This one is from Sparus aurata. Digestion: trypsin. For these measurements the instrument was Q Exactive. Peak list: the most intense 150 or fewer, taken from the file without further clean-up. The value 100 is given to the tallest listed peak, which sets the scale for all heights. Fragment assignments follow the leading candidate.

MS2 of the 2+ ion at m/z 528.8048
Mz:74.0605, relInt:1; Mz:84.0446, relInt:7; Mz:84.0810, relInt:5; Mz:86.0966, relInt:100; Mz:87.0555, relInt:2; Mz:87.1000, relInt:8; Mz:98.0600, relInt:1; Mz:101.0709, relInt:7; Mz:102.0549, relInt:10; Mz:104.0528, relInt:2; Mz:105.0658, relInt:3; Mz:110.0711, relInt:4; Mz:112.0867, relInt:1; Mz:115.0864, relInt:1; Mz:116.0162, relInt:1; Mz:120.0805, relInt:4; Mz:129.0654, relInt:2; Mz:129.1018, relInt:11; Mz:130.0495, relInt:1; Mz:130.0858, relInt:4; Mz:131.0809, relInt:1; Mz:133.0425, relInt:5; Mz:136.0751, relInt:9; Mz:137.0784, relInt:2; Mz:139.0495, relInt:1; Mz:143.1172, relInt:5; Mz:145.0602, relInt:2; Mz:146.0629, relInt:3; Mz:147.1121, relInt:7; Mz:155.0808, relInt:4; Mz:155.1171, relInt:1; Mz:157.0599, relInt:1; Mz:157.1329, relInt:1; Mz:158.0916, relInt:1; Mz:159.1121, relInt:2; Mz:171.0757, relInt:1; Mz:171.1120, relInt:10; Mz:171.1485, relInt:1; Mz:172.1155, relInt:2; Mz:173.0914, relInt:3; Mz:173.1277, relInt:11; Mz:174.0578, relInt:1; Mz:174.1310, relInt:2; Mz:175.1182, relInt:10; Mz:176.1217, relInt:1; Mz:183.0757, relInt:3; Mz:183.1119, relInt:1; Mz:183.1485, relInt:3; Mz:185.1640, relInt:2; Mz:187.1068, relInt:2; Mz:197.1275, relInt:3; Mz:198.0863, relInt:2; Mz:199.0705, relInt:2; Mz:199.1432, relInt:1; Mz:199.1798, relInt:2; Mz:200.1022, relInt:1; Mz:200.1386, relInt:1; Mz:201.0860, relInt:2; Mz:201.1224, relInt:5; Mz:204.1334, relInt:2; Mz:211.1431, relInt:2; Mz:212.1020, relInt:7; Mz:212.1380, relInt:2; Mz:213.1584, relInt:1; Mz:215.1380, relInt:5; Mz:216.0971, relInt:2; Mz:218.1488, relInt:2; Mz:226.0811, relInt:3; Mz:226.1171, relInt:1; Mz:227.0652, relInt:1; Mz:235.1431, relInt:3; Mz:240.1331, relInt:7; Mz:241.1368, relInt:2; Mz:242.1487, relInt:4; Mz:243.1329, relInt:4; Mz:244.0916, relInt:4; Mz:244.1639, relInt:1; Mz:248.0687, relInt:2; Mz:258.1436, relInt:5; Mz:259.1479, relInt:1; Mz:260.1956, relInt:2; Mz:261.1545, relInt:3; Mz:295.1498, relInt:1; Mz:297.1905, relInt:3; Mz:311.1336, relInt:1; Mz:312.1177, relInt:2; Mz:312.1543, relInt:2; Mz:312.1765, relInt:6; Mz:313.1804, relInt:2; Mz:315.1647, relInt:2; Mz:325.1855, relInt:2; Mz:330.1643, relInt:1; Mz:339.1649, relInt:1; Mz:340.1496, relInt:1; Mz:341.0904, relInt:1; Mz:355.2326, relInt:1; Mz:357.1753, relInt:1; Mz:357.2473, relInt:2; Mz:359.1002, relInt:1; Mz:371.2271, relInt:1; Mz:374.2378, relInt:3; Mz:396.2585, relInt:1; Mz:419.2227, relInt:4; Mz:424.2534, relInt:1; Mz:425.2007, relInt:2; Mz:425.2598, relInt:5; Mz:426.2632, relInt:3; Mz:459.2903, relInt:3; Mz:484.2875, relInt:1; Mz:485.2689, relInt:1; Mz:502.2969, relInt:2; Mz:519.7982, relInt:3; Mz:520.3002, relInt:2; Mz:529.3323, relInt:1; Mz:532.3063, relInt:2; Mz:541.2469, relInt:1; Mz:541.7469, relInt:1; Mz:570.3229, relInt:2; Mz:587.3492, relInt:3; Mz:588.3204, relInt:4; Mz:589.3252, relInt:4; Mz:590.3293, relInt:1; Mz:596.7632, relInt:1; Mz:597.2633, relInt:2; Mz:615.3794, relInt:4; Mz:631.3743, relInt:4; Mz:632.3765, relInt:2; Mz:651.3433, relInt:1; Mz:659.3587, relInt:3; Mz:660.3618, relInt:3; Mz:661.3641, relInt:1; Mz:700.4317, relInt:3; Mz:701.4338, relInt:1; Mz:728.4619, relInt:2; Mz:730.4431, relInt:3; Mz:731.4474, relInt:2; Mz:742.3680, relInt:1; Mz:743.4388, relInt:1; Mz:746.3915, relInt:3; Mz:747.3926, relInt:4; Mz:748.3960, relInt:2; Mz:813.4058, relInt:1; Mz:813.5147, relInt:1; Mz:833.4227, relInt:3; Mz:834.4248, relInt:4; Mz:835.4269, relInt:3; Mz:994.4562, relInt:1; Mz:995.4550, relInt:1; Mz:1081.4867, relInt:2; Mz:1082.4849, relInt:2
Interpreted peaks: 147.1121 = y1 +K, 260.1956 = y2 +L, 459.2903 = y4 +AQ, 587.3492 = y5 +Q, 700.4317 = y6 +L, 813.5147 = y7 +I, 244.0916 = b2 +QD, 357.1753 = b3 +I, 129.1018 = y1-H2O, 130.0858 = y1-NH3, 371.2271 = y3-NH3, 570.3229 = y5-NH3, 226.0811 = b2-H2O, 227.0652 = b2-NH3, 339.1649 = b3-H2O, 340.1496 = b3-NH3, 651.3433 = b6-H2O, 101.0709 = a1, 216.0971 = a2, 519.7982 = p-H2O 2+, 355.2326 = int(ILQ), 84.0446 = immonium Q-NH3, 84.0810 = immonium K-NH3, 86.0966 = immonium L/I, 87.1000 = immonium L/I iso1, 520.3002 = p-H2O 2+ iso1, 701.4338 = y6 iso1
Assignment: QDILQAQLK
Estimated probability: 99%
Next best: none found
Mods: none
Formula: C46H81N13O15
Cleavages seen: 6 of 8
From protein: RILP-like protein 2 (rilp, A0A671XL02)
Position in protein: 214-222
Neutral mass: 1055.595 Da
Residues whose order the peaks leave open: Q1-D2, A6-Q7
Likely also present: LGSLESC(+57.02)SSAYLHR, 3+, precursor 527.26. Ions: 171.1120 = b2, 175.1182 = y1, 258.1436 = b3, 312.1765 = y2, 425.2598 = y3, 588.3204 = y4, 659.3587 = y5, 746.3915 = y6, 833.4227 = y7